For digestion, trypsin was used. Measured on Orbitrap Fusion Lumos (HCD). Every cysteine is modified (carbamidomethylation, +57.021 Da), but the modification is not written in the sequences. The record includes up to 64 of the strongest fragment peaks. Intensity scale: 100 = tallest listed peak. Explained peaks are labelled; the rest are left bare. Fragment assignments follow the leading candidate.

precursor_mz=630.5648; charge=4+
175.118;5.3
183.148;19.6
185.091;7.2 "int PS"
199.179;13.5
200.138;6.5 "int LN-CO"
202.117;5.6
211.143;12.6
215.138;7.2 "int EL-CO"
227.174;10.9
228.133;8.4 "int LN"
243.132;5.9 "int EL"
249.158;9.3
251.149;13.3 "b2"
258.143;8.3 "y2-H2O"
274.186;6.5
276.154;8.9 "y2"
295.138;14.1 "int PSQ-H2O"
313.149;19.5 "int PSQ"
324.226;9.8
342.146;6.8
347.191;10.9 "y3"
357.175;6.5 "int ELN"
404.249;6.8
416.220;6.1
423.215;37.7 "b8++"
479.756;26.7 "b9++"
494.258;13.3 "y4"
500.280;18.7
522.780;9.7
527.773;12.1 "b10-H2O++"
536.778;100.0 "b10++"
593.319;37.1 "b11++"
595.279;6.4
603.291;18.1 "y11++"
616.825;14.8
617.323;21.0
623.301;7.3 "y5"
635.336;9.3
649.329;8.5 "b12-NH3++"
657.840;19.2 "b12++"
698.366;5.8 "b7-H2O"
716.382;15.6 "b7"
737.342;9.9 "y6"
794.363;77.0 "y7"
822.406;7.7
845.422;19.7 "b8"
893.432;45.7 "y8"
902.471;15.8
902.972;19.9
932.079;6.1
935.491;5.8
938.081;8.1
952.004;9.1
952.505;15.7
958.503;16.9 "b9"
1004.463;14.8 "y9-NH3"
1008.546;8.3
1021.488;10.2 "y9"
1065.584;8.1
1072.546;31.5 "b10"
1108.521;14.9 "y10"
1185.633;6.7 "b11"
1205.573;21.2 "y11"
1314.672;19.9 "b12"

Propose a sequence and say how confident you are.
{"LHGAHTVELNLEPSQVGNEFAEK": "99%"}

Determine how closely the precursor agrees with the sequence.
The computed m/z is 630.5686; the error is therefore -6.0 ppm.

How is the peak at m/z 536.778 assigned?
The ion b10++ accounts for m/z 536.778: the first 10 residues (LHGAHTVELN), charge 2+.

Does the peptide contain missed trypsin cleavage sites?
No, none.